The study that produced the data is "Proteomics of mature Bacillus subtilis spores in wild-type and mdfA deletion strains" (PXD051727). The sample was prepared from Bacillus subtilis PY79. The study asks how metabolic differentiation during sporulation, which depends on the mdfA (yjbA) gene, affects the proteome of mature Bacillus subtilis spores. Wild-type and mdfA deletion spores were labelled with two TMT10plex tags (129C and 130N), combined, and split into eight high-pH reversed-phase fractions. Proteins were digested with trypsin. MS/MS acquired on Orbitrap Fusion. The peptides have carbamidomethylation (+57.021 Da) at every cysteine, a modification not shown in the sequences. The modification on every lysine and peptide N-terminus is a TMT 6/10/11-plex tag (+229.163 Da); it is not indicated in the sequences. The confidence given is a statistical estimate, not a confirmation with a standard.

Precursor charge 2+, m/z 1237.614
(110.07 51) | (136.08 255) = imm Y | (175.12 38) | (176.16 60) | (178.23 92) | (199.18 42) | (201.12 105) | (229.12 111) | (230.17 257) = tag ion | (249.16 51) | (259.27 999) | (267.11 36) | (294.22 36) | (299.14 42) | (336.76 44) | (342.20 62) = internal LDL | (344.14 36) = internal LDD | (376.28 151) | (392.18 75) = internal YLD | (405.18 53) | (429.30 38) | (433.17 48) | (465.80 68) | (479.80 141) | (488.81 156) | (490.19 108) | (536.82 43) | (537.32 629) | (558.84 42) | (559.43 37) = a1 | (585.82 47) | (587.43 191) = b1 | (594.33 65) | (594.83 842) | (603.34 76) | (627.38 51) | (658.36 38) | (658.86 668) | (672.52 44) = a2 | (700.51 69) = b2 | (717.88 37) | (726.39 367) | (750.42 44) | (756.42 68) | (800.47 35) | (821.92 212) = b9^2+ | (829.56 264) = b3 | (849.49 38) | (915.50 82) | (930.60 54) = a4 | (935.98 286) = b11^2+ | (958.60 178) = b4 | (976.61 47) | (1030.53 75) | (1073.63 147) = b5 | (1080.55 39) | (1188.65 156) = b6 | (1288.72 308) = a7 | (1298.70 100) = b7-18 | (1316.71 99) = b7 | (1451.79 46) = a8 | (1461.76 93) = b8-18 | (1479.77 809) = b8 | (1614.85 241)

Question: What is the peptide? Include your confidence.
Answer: KIEEN(+0.98)DQYYLDLLDDE
Confidence: high
Other possibilities: none close

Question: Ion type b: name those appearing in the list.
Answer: b1, b2, b3, b4, b5, b6, b7, b8, b9 and b11.

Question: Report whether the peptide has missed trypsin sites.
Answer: No cut occurred after K1, so the count is 1.

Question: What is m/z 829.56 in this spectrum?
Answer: The signal at m/z 829.56 is annotated b3: the first 3 residues (KIE), charge 1+.

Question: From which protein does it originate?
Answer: Immunity protein YxxD (yxxD, P40737), residues 132 to 147.